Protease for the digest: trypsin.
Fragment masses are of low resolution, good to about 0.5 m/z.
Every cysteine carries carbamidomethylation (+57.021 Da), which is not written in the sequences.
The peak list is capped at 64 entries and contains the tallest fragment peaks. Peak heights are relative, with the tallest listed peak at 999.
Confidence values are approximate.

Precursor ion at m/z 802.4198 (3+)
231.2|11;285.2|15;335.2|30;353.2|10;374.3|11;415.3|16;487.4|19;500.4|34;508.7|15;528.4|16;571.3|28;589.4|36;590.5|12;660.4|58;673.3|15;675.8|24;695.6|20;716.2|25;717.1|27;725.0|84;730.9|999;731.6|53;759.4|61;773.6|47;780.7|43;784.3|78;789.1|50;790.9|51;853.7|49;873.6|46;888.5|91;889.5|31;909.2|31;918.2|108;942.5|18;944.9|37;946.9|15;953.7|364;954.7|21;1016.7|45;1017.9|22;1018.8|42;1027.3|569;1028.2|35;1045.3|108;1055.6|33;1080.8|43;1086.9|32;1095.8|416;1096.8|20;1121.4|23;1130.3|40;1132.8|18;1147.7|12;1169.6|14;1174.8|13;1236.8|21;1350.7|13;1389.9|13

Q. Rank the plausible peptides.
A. SKHFAEELLNGYKEVATNAGVK (near certain, 99%)

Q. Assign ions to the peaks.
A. {"b3-H2O": 335.2, "y4": 374.3, "b4": 500.4, "y6": 589.4, "y6 iso1": 590.5, "y7": 660.4, "y13 2+": 675.8, "b12 2+": 695.6, "y20-H2O 3+": 725.0, "y20 3+": 730.9, "y15 2+": 789.1, "y16 2+": 853.7, "b15 2+": 873.6, "y9": 888.5, "y9 iso1": 889.5, "y17 2+": 918.2, "b8": 942.5, "y18 2+": 953.7, "y19 2+": 1027.3, "b9": 1055.6, "b20 2+": 1080.8, "y20 2+": 1095.8, "b21 2+": 1130.3, "b10": 1169.6, "y12": 1236.8}